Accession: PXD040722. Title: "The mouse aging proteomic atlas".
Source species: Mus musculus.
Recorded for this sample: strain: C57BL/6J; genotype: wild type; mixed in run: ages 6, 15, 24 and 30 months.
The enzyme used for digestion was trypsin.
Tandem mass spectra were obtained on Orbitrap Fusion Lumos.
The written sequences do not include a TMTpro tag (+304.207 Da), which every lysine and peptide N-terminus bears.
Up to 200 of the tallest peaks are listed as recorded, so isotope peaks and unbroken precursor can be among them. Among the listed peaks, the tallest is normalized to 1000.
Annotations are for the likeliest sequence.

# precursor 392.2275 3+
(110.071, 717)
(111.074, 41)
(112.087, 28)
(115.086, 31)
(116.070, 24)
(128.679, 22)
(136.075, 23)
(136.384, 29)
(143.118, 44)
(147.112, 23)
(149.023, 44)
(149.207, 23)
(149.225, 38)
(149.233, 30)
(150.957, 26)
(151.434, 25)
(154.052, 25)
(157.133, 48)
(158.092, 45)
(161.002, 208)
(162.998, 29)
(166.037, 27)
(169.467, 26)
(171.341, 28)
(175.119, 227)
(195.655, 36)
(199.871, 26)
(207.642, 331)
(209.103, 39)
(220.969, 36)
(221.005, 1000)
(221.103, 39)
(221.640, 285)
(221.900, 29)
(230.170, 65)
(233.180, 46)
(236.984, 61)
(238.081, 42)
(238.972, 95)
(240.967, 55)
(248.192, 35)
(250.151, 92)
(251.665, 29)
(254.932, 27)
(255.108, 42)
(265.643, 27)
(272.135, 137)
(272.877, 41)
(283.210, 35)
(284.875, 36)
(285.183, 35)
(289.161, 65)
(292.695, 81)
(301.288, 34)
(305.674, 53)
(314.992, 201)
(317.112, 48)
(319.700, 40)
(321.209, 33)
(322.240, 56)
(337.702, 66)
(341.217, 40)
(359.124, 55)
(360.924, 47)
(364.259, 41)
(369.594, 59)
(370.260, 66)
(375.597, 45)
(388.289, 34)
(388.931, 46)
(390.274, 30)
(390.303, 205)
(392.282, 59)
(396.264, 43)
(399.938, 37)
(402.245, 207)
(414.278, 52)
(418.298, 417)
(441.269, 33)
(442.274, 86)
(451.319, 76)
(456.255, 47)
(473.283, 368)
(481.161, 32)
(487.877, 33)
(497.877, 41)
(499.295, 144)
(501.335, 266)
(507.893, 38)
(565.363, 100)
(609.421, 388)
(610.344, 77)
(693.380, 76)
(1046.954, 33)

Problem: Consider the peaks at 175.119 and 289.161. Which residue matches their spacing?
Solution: The separation is 114.042, consistent with asparagine (N) at residue mass 114.043.

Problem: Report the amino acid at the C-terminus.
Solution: Arginine [R].

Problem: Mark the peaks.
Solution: 110.071 imm(H) | 418.298 b1 | 473.283 y4 | 501.335 b2-CH4SO | 175.119 y1 | 402.245 y3 | 390.303 a1 | 272.135 y2-NH3 | 610.344 y5 | 693.380 y6-CH4SO | 289.161 y2 | 305.674 y5²⁺ | 456.255 y4-NH3 | 158.092 y1-NH3 | 111.074 imm(H) 13C | 112.087 imm(R-NH3)

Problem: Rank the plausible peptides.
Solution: IM[Oxidation]HAINR, confident, 99%

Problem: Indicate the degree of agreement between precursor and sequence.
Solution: The calculated m/z equals 392.2277; accordingly, the error equals -0.5 ppm.

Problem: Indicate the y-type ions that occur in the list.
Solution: y1, y2, y3, y4 and y5.